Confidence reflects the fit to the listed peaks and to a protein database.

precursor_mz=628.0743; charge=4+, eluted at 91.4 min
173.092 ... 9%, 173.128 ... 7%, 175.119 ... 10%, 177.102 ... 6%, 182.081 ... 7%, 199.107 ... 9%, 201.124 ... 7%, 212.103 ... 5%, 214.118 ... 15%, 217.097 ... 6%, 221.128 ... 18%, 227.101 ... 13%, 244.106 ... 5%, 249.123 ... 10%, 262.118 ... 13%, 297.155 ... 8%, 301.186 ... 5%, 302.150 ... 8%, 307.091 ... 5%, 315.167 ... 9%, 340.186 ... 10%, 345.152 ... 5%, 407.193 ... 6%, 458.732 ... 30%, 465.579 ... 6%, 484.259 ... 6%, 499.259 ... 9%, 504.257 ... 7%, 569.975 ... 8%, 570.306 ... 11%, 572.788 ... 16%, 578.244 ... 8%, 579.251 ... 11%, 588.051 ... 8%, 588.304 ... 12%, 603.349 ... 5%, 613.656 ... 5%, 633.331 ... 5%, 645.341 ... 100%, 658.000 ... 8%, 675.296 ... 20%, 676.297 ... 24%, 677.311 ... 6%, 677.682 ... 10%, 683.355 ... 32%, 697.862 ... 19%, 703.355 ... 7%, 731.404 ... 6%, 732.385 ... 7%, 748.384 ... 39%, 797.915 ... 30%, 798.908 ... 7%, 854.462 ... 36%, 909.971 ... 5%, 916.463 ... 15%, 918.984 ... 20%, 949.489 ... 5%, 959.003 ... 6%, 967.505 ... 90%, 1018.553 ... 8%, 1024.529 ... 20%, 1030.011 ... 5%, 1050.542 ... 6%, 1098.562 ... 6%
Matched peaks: y1+ +R (175.119); y8+ (916.463); y8++ (458.732); y10++ +LD (572.788); y12++ +HI (697.862); y12+++ (465.579); y13++ +T (748.384); y13+++ (499.259); y14++ +V (797.915); y15++ +L (854.462); y15+++ (569.975); y16++ +E (918.984); y17++ +P (967.505); y17+++ (645.341); y18++ +N (1024.529); y19+++ +F (732.385); b3+ +AAA (214.118); b4+ +T (315.167); b13++ (683.355); y16-H2O++ (909.971); y17-NH3++ (959.003); b4-H2O+ (297.155); b11-NH3+ (1098.562); int AT (173.092); int VT-CO (173.128); int PE-CO (199.107); int VT (201.124); int NP (212.103); int TF-CO (221.128); int PE (227.101); int TF (249.123); int FN (262.118); int PEL (340.186); y15+++ isotope (570.306)
Likeliest peptide: AAATFNPELVTHILDGSPENTRR
Match probability: 99%
Modifications: none; Theoretical neutral mass: 2508.2721 Da; Error: -1.6 ppm; Share of listed intensity explained: 74%; Measured neutral mass: 2508.268 Da

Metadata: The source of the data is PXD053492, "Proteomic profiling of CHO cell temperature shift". The sample analysed here came from Cricetulus griseus. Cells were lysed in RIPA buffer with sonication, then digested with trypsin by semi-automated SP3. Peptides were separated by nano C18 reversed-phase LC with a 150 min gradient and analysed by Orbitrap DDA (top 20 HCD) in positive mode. The sample: strain: CHO-K1 (monoclonal antibody producing); material: cells; medium: SFM-II; treatment: temperature shift to 31 °C. Digestion: trypsin. Instrument: Orbitrap Eclipse (fragmentation by HCD).